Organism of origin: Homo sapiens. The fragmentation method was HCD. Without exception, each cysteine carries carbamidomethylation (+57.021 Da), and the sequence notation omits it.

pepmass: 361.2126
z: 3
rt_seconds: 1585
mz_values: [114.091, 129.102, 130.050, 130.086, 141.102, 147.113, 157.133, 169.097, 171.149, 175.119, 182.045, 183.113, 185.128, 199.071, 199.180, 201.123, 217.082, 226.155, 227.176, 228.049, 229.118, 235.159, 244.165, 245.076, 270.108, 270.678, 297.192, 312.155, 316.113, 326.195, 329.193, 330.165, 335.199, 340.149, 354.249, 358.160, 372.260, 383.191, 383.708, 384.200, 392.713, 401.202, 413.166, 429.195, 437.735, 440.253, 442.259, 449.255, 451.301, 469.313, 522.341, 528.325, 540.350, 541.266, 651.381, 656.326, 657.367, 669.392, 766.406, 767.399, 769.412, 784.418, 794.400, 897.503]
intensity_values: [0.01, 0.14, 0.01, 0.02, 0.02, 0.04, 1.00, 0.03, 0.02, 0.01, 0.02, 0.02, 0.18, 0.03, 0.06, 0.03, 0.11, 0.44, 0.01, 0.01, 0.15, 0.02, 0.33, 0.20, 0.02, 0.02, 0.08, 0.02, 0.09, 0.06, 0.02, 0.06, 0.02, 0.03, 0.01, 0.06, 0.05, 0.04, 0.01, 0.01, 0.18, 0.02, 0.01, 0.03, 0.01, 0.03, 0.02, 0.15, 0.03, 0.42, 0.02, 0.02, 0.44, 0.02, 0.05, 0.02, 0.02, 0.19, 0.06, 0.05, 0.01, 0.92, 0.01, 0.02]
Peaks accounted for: y1+ +K = 147.113, y2+ +P = 244.165, y3+ +K = 372.260, y4+ +P = 469.313, y4++ = 235.159, y5+ +A = 540.350, y5++ = 270.678, y6+ +E = 669.392, y6++ = 335.199, y7+ +D = 784.418, y7++ = 392.713, y8+ +L = 897.503, y8++ = 449.255, b2+ +AI = 185.128, y1-H2O+ = 129.102, y1-NH3+ = 130.086, y2-H2O+ = 226.155, y3-H2O+ = 354.249, y4-H2O+ = 451.301, y6-H2O+ = 651.381, y6-H2O++ = 326.195, y7-H2O+ = 766.406, y7-NH3+ = 767.399, y7-H2O++ = 383.708, y7-NH3++ = 384.200, y8-H2O++ = 440.253, a2+ = 157.133, internal-AP-CO = 141.102, internal-AP = 169.097, internal-IL-CO = 199.180, internal-LD-CO = 201.123, internal-DE-CO = 217.082, internal-IL = 227.176, internal-LD = 229.118, internal-DE = 245.076, internal-APK = 297.192, internal-DEA = 316.113, internal-LDE-H2O = 340.149, internal-LDE = 358.160, internal-DEAP = 413.166, internal-LDEA = 429.195
Plausible peptides:
#1 AILDEAPKPK (0.99)
Modifications: none
Bonds covered: 8 of 9
Protein: Splicing factor YJU2 (YJU2, Q9BW85)
Residues: 232-241
Organism: Homo sapiens
Order not fixed by the main ion series: A1-I2